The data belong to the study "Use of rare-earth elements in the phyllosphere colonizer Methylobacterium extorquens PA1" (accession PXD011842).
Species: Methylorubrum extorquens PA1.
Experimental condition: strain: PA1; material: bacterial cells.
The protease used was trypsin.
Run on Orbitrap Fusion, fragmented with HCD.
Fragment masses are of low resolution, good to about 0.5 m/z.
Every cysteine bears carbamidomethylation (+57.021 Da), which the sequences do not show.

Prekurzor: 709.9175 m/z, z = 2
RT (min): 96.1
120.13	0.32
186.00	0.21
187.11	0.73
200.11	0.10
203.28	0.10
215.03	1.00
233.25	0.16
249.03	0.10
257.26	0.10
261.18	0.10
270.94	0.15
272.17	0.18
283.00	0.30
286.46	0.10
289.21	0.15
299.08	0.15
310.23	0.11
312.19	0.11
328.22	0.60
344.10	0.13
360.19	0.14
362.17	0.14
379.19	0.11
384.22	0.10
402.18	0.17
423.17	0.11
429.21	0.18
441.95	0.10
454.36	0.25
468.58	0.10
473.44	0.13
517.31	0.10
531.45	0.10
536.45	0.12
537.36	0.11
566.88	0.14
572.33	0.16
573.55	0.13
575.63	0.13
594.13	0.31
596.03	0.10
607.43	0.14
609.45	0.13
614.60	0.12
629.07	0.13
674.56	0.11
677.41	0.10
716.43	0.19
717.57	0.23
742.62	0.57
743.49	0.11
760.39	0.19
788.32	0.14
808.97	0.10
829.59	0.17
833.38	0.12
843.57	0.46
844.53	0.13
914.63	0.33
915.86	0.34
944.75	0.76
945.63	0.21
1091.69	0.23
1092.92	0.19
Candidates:
1. DVLFTTGLVALAAK (secure)
Formula: C66H111N15O19 | Cleavages seen: 9 of 13 | Precursor neutral mass: 1417.820 Da
Peak labels: 120.13 = Imm-F; 187.11 = a2; 200.11 = y2-H2O; 215.03 = b2; 272.17 = y3-NH3; 289.21 = y3; 310.23 = b3-H2O; 328.22 = b3; 384.22 = y4-H2O; 402.18 = y4; 473.44 = y5; 572.33 = y6; 594.13 = y12-H2O++; 677.41 = b6; 716.43 = b7-H2O; 742.62 = y8; 743.49 = y8 isotope; 829.59 = b8-H2O; 843.57 = y9; 844.53 = y9 isotope; 944.75 = y10; 945.63 = y10 isotope; 1091.69 = y11